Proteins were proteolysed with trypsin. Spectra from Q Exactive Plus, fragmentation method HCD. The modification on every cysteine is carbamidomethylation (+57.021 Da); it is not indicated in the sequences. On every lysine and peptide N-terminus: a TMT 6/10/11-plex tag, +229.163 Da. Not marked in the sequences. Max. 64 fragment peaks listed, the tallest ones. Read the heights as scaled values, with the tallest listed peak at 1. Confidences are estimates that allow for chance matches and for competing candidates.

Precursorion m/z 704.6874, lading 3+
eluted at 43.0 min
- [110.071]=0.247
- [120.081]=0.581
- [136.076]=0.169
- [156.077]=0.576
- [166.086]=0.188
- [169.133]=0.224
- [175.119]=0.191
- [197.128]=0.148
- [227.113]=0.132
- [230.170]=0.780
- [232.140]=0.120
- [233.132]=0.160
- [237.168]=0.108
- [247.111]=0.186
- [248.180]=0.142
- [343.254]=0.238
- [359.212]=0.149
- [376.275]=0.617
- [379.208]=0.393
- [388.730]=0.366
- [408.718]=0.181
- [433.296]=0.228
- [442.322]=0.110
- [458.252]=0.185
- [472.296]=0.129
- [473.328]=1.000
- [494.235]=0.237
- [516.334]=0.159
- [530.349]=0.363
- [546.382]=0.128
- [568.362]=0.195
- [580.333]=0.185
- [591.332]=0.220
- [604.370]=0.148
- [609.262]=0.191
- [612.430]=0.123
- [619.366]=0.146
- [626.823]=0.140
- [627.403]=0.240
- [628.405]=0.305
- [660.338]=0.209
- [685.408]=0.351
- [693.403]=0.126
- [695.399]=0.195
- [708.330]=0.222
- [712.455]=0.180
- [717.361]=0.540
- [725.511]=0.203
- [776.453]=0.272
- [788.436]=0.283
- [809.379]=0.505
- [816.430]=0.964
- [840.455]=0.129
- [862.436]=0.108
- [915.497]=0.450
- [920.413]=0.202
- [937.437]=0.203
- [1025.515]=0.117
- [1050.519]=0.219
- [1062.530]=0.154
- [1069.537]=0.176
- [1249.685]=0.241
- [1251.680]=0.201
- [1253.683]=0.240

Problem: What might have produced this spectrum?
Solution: SVEDGVVM[Oxidation]LQTVDDFGR - 99%

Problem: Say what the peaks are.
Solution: imm F (120.08), y1 (175.12), whole tag (230.17), y2 (232.14), y3 (379.21), y4 (494.24), y5 (609.26), b4 (660.34), y6 (708.33), b5 (717.36), a6 (788.44), y7 (809.38), b6 (816.43), b7 (915.50), y8-NH3 (920.41), y8 (937.44), y9 (1050.52), b8 (1062.53)

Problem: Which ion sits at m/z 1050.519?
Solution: Ion: y9. m/z: 1050.519. Corresponds to the last 9 residues (LQTVDDFGR), charge 1+.